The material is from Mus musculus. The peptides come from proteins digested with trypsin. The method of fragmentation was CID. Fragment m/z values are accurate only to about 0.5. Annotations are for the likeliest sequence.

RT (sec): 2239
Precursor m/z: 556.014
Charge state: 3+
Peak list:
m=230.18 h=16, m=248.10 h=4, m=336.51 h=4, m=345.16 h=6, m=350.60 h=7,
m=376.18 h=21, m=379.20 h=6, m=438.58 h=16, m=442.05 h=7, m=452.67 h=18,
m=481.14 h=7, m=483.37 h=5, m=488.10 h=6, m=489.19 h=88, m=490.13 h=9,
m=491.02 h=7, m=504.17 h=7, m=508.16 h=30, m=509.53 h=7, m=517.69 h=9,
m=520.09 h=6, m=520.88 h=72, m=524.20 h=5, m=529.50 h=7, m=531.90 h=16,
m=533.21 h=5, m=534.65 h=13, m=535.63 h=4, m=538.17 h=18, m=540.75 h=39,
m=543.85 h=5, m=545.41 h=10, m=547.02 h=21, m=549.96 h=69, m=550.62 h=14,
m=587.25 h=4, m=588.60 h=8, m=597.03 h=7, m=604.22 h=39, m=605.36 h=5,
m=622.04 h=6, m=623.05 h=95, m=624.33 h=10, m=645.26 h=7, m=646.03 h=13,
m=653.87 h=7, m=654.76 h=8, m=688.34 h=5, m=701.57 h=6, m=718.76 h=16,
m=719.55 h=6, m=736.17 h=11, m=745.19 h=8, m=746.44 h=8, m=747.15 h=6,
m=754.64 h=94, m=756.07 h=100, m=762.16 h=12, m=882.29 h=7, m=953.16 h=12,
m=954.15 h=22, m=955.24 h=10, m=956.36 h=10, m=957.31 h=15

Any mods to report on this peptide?
Yes, specifically a TMT 6/10/11-plex tag on the N-terminus, a TMT 6/10/11-plex tag on K1 and a TMT 6/10/11-plex tag on K9.

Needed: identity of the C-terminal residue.
K, that is, lysine.

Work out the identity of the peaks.
y1 +K[TMT6plex] (376.18) | y3 +NN (604.22) | y5 +GT (762.16) | y8++ +LGF (540.75) | b3++ +[TMT6plex]-K[TMT6plex]LG (379.20) | b4++ +F (452.67) | b6++ +GT (531.90) | b8++ +NN (646.03) | p-H2O+++ (549.96) | y3 M+1 (605.36)

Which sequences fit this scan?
{"[TMT6plex]-K[TMT6plex]LGFGTNNK[TMT6plex]": "99%"}

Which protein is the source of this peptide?
Peroxisomal N(1)-acetyl-spermine/spermidine oxidase (Paox, Q8C0L6), residues 307 to 315.

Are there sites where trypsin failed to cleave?
Cleavage was missed after K1, for a total of 1.